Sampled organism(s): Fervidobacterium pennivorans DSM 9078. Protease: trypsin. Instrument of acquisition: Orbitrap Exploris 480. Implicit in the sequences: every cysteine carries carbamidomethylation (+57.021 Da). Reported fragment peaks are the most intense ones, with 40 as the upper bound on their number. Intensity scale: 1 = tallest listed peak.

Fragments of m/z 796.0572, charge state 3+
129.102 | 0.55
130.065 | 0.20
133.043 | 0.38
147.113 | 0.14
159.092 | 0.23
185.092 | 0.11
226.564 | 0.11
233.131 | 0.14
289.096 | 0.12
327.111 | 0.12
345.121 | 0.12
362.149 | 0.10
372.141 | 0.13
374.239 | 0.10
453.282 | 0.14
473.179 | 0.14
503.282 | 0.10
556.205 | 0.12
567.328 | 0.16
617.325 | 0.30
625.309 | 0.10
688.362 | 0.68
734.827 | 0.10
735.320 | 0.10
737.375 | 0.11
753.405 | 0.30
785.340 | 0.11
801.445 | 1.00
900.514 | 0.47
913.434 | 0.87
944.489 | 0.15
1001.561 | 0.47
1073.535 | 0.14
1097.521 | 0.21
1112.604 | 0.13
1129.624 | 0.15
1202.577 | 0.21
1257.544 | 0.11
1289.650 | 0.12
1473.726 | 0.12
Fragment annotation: y1-H2O at 129.102, Imm-C(cam) at 133.043, y1 at 147.113, Imm-W at 159.092, PS internal at 185.092, CQ internal at 289.096, CPS-H2O internal at 327.111, CPS internal at 345.121, y3 at 374.239, b5 at 453.282, PSCQ internal at 473.179, y4 at 503.282, b6 at 567.328, y5 at 617.325, PGAVNW internal at 625.309, y6 at 688.362, b13-H2O^2 at 734.827, b13-NH3^2 at 735.320, y13^2 at 737.375, b7 at 753.405, y7 at 801.445, y8 at 900.514, b8 at 913.434, y9 at 1001.561, b10 at 1097.521, y10 at 1129.624, b11 at 1257.544, y11 at 1289.650, y13 at 1473.726
First choice: KPGAVNWCPSCQTVLANEQVK, probability 99%
Formula: C102H164N30O32S2 | Calculated monoisotopic mass: 2385.1569 Da | Error: -3.0 ppm | Explained intensity: 83% | Backbone bonds with an ion: 14 of 20 | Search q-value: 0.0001 | Observed mass: 2385.150 Da | Stretches of unproven order: K1-V5, P9-S10, Q19-V20